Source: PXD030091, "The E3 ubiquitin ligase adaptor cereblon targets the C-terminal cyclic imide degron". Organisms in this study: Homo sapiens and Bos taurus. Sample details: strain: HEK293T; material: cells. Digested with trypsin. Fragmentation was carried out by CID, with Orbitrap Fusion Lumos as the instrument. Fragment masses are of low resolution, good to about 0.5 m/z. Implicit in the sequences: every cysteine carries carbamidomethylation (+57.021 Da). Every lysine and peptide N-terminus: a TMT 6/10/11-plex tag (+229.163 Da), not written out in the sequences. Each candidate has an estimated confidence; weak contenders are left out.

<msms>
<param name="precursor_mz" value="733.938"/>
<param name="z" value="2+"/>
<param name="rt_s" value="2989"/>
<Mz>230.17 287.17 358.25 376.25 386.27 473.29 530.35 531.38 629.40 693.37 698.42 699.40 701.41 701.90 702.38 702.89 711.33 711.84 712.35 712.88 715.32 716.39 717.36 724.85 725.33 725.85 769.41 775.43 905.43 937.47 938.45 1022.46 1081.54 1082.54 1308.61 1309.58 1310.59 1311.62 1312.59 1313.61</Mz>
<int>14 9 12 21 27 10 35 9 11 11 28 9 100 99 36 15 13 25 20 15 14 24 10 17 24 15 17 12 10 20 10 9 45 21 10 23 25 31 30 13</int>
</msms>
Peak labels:
376.25,y1
530.35,y3
698.42,y5
1081.54,y9
287.17,b1
386.27,b2
769.41,b6
937.47,b8
358.25,a2 or y1-H2O
724.85,precursor-H2O^2
531.38,y3+i
699.40,y5+i
938.45,b8+i
1082.54,y9+i
Candidates, best first:
#1 GVPATNPAPGK (95%)
Calculated monoisotopic mass: 1465.8659 Da | Share of listed intensity explained: 31% | Protein match: Chromobox protein homolog 2 (CBX2, Q14781) | Location: 380-390 | Stretches of unproven order: P3-N6, P7-A8, P9-G10